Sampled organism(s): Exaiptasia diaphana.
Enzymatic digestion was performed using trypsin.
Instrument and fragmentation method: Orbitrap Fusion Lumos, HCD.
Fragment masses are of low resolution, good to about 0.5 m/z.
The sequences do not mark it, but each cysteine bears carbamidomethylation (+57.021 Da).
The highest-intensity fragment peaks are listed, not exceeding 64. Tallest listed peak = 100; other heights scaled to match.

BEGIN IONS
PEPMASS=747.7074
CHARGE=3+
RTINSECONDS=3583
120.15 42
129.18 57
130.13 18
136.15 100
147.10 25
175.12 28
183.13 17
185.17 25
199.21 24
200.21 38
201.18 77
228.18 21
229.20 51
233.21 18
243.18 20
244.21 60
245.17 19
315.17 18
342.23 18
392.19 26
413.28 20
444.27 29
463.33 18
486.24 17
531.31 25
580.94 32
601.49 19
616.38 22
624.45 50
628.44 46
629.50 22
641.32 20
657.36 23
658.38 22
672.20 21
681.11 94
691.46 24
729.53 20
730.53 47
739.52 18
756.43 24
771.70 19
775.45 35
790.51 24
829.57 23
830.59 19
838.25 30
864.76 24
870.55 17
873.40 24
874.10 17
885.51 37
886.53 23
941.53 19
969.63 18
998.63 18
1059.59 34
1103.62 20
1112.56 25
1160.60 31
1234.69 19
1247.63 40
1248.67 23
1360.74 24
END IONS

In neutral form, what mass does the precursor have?
2240.100 Da, the result of (m/z minus 1.00728) times 3.

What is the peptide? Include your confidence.
- NLNAKPTDEEMLEVYALYK: firm

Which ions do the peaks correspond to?
129.18 is y1-H2O+, 136.15 is Imm-Y, 147.10 is y1+, 200.21 is a2+, 228.18 is b2+, 342.23 is b3+, 413.28 is b4+, 657.36 is y5+, 672.20 is y17+++, 739.52 is b7+, 756.43 is y6+, 885.51 is y7+, 886.53 is y7+ isotope, 941.53 is y16-H2O++, 998.63 is y8+, 1112.56 is b10+

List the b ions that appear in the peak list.
b2, b3, b4, b7 and b10.

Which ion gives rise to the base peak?
That peak, m/z 136.15, is Imm-Y: the immonium ion of tyrosine.

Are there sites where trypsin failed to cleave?
None.

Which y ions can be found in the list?
y1, y5, y6, y7, y8 and y17.